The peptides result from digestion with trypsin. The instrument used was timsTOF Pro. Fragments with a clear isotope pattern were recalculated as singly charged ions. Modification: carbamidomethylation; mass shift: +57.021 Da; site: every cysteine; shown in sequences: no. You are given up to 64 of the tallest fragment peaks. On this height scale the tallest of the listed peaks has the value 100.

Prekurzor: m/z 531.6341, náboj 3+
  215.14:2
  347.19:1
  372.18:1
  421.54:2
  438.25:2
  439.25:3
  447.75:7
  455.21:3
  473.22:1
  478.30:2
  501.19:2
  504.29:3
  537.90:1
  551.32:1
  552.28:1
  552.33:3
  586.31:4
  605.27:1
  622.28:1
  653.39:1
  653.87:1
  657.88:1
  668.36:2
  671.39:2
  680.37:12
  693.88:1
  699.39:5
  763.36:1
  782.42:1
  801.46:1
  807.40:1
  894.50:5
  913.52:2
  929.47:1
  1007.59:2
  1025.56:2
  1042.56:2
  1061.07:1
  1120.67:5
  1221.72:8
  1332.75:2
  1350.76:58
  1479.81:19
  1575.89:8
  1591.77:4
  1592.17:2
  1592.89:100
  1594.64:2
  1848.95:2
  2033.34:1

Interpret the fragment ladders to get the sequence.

Neutral mass 1591.880 Da (precursor m/z 531.6341, 3+).

y series, read from the C-terminus, beginning at water plus a proton (19.018):
y ion 438.25: +419.23 = an unassigned stretch
y ion 680.37: +242.12 = tentatively E + L/I, or K + N, or N + Q, order unknown
y ion 894.50: +214.13 = tentatively L/I + T, order unknown
y ion 1007.59: +113.09 = L/I
y ion 1120.67: +113.08 = L/I
y ion 1221.72: +101.05 = T
y ion 1350.76: +129.04 = E
y ion 1479.81: +129.05 = E
Step from the final y ion to the whole peptide (MH+): 113.08 = L/I

Reading the b ions from the N-terminus, with a proton (1.007) as the start:
b ion 372.18: +371.17 = an unassigned stretch
b ion 473.22: +101.04 = T
b ion 586.31: +113.09 = L/I
b ion 699.39: +113.08 = L/I
b ion 913.52: +214.13 = tentatively L/I + T, order unknown
b ion 1042.56: +129.04 = E

Between the cleavages of b 1042.56 and y 438.25, by the precursor mass: 113.09 = L/I

Combined: LEETLL[gap 214.13]EL[gap 419.23]. These steps give only the mass of each gap. Read L as L or I.

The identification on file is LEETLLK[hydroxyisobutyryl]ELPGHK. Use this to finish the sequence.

K[hydroxyisobutyryl] accounts for the 214.13 gap (calc. 214.132).
PGHK accounts for the 419.23 gap (calc. 419.228).
Peptide mass: 1591.882 Da (calculated).

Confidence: 0.90
Identified fragments: 1592.89 = parent; 1350.76 = y11; 1479.81 = y12; 680.37 = y6; 1221.72 = y10; 447.75 = y7(2+); 894.50 = y7; 699.39 = b6; 1120.67 = y9; 586.31 = b5; 455.21 = b4-H2O; 504.29 = y8(2+); 552.33 = y9-NH3(2+); 1042.56 = b8; 438.25 = y4; 913.52 = b7; 1007.59 = y8; 215.14 = a2; 1332.75 = y11-H2O; 372.18 = b3; 473.22 = b4